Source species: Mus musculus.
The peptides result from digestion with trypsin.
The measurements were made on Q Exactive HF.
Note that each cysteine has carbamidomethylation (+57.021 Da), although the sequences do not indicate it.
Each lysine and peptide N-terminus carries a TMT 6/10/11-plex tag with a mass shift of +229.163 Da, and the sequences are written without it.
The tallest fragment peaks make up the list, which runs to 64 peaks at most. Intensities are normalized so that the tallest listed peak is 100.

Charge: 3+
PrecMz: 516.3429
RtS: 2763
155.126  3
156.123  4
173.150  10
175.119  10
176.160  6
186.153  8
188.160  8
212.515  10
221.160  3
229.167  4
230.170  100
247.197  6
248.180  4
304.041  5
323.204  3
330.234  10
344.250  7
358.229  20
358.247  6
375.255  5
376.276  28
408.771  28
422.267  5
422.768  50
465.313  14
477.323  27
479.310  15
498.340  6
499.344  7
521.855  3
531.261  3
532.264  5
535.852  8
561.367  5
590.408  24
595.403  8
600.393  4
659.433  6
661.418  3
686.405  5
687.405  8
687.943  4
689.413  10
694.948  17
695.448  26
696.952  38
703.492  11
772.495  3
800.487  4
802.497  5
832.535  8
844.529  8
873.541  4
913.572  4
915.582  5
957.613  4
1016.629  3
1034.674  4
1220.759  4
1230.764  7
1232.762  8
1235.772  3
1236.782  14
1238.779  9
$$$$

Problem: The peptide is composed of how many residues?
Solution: The peptide has 7 residues.

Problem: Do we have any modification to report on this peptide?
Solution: No modification to report.

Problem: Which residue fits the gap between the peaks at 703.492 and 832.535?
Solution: The interval measures 129.043 and matches glutamate (E), residue mass 129.043.

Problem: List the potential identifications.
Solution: QKEILTK
Reliability: 99%
Other contenders: none in contention

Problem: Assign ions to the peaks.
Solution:
ion	m/z
cleaved tag	230.170
a(1)	330.234
b(1)	358.229
b(2)²⁺	358.247
y(1)	376.276
b(3)²⁺	422.768
y(2)	477.323
b(4)²⁺	479.310
b(5)²⁺	535.852
y(3)	590.408
y(6)²⁺	595.403
int KEI	600.393
y(4)	703.492
y(5)	832.535
b(3)	844.529
b(4)	957.613

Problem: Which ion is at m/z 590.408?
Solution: m/z 590.408 corresponds to y(3), i.e. the last 3 residues (LTK), charge 1+.

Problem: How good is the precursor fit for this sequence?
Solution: Calculated m/z: 516.3427; error: +0.4 ppm.

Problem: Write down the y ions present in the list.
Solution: y1, y2, y3, y4, y5 and y6.